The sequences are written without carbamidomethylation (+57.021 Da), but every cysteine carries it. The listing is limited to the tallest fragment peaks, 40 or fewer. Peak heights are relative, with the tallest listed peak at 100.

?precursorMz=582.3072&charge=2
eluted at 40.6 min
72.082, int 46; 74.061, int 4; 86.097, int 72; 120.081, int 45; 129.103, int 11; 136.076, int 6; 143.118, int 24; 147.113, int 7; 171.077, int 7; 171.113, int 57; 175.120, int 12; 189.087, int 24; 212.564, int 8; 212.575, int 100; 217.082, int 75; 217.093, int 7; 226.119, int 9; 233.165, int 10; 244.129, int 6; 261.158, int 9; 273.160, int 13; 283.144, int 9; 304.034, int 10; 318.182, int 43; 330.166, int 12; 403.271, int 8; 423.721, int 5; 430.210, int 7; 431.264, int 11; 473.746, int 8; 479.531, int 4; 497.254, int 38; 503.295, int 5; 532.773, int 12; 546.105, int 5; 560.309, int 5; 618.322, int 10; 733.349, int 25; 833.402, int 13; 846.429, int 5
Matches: {"VAFIDDEAKR": "99%"}
Modifications: none | Calculated mass: 1162.5982 Da | Share of listed intensity explained: 56% | Cleavages seen: 7 of 9 | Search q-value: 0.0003 | Taxon: Cryptococcus neoformans
Peak labels:
72.082, int 46 "imm(V)"; 74.061, int 4 "n/a"; 86.097, int 72 "imm(L/I)"; 120.081, int 45 "imm(F)"; 129.103, int 11 "n/a"; 136.076, int 6 "n/a"; 143.118, int 24 "a2"; 147.113, int 7 "n/a"; 171.077, int 7 "n/a"; 171.113, int 57 "b2"; 175.120, int 12 "y1"; 189.087, int 24 "n/a"; 212.564, int 8 "n/a"; 212.575, int 100 "n/a"; 217.082, int 75 "n/a"; 217.093, int 7 "n/a"; 226.119, int 9 "n/a"; 233.165, int 10 "FI-CO internal"; 244.129, int 6 "n/a"; 261.158, int 9 "FI internal"; 273.160, int 13 "n/a"; 283.144, int 9 "n/a"; 304.034, int 10 "n/a"; 318.182, int 43 "b3"; 330.166, int 12 "n/a"; 403.271, int 8 "a4"; 423.721, int 5 "y7^2"; 430.210, int 7 "n/a"; 431.264, int 11 "b4"; 473.746, int 8 "n/a"; 479.531, int 4 "n/a"; 497.254, int 38 "y8^2"; 503.295, int 5 "y4"; 532.773, int 12 "y9^2"; 546.105, int 5 "n/a"; 560.309, int 5 "n/a"; 618.322, int 10 "y5"; 733.349, int 25 "y6"; 833.402, int 13 "n/a"; 846.429, int 5 "y7"

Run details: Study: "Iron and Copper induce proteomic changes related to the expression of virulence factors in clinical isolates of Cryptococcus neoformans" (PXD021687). The analysed material came from Cryptococcus neoformans VNI. Protease: trypsin. Instrument used: Q Exactive HF.